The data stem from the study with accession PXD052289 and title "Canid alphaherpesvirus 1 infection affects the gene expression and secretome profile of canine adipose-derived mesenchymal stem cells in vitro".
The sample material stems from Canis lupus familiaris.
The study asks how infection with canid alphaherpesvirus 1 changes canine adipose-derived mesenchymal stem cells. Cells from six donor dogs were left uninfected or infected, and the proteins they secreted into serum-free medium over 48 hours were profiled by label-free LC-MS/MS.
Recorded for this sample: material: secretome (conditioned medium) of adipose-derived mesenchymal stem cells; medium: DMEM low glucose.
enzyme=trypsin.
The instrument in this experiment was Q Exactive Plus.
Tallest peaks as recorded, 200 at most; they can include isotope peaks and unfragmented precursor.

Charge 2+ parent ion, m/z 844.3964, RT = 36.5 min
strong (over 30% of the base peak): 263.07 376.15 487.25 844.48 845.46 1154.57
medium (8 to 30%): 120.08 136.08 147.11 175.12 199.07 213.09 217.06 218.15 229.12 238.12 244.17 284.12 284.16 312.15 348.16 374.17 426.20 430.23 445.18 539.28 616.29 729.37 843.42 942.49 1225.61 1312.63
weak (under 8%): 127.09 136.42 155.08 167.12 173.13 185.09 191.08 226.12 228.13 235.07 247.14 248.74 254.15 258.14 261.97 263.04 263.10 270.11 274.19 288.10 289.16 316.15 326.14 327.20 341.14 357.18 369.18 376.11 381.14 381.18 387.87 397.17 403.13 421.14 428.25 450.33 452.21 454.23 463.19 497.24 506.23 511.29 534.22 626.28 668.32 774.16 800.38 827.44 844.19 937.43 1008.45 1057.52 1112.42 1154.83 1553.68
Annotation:
mz,ion
127.09,int. GP-28
147.11,y_1
155.08,int. GP
185.09,int. PD-28
199.07,b_2-64
213.09,int. PD
218.15,y_2
228.13,int. NI
229.12,int. DI
235.07,a_2
263.07,b_2
270.11,int. GPD
284.12,int. APD
312.15,b_3-64
316.15,y_3-17
327.20,int. VNI
341.14,int. GPDA
348.16,a_3
357.18,int. NIE
376.15,b_3
426.20,int. PDVN
430.23,y_4
445.18,b_4-18
463.19,b_4
487.25,y_5
506.23,a_5
534.22,b_5
539.28,int. PDVNI
616.29,y_6
668.32,int. PDVNIE
729.37,y_7
942.49,y_9
1057.52,y_10
1154.57,y_11
1225.61,y_12
1312.63,y_13
Candidate: M[Oxidation]DISAPDVNIEGPDAK [confident]
Chemical formula: C70H114N18O28S | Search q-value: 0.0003 | Species: Canis lupus | Observed mass: 1686.778 Da